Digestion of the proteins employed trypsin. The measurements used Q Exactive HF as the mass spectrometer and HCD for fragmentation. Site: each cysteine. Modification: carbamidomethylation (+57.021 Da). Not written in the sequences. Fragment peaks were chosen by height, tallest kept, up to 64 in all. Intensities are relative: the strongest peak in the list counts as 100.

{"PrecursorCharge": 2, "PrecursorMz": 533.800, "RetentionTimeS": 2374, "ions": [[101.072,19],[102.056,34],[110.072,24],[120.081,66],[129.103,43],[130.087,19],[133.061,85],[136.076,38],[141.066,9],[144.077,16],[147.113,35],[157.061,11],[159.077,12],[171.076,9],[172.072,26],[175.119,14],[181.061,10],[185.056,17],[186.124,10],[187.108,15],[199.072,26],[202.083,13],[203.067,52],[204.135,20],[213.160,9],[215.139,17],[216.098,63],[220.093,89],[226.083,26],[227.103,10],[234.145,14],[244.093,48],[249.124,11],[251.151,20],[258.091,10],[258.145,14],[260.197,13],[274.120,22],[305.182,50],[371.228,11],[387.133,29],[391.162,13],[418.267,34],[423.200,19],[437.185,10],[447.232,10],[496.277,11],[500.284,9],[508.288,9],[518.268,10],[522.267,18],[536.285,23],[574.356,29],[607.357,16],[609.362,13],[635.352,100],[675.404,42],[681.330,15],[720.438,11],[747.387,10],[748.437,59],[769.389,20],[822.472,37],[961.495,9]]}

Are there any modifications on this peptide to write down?
No, there is none to report.

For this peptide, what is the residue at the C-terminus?
It is asparagine (N).

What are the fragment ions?
ion	m/z
y1	133.061
y2	220.093
b2	251.151
b4	423.200
b5	536.285
b6	635.352
b7	748.437
y2-H2O	202.083
y2-NH3	203.067
b5-H2O	518.268
a5	508.288
a6	607.357
a7	720.438
imm. H	110.072

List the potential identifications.
1) LHGDLVIVSN - very high

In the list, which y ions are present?
y1 and y2.

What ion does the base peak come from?
Ion b6 is the peak at m/z 635.352: the first 6 residues (LHGDLV), charge 1+.

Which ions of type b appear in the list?
b2, b4, b5, b6 and b7.

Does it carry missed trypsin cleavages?
Missed cleavages: none.